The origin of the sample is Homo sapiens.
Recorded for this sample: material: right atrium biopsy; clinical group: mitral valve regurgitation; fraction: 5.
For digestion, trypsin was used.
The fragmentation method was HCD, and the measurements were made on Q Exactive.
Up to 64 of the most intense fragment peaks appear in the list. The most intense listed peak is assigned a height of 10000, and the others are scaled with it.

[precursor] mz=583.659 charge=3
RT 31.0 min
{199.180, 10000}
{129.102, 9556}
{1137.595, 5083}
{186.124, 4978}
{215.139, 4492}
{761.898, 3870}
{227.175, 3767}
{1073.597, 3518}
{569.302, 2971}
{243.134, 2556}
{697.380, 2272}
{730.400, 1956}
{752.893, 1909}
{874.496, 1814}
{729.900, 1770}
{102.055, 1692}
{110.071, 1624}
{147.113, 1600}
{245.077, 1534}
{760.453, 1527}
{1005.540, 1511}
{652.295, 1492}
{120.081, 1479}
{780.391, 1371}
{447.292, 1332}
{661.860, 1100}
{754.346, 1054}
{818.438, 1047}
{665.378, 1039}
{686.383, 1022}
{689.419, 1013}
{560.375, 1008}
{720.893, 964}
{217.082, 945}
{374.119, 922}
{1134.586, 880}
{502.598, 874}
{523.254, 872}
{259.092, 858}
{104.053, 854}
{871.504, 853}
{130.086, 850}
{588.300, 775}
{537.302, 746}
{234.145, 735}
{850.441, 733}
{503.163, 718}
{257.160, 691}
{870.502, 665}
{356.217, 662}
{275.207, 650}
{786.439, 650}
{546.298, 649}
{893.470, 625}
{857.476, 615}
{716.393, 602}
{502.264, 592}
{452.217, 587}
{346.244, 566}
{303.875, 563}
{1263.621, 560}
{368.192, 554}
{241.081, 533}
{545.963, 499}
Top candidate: LLEAGKPFIKEASM[+15.9949]AK, probability 0.99
Chemical formula: C79H133N19O23S
Measured neutral mass: 1747.955 Da
Order not fixed by the main ion series: G5-K6, P7-F8, S13-A15
Ion assignments: [(102.055, "imm(E)"), (104.053, "imm(M)"), (120.081, "imm(F)"), (129.102, "y1-H2O"), (130.086, "y1-NH3"), (147.113, "y1"), (186.124, "internal GK"), (199.180, "a2"), (227.175, "b2"), (257.160, "internal AGK"), (356.217, "b3"), (452.217, "y4"), (523.254, "y5"), (537.302, "y10-CH4SO²⁺"), (545.963, "y15³⁺"), (546.298, "y15³⁺ iso1"), (569.302, "y10²⁺"), (588.300, "y6-CH4SO"), (652.295, "y6"), (661.860, "y12²⁺"), (665.378, "y13-CH4SO²⁺"), (686.383, "internal PFIKEA"), (697.380, "y13²⁺"), (716.393, "y7-CH4SO"), (729.900, "y14-CH4SO²⁺"), (730.400, "y14-CH4SO²⁺ iso1"), (752.893, "y14-H2O²⁺"), (761.898, "y14²⁺"), (780.391, "y7"), (786.439, "y15-CH4SO²⁺"), (818.438, "y15²⁺"), (893.470, "y8"), (1073.597, "y10-CH4SO"), (1137.595, "y10")]
Another precursor seems to contribute: LEDEEEMNAELTAKK (3+), giving b2 243.134, y2 275.207, y3 346.244, y4 447.292, y5 560.375, y6 689.419, y7 760.453, y8 874.496, y9 1005.540, y10 1134.586, y11 1263.621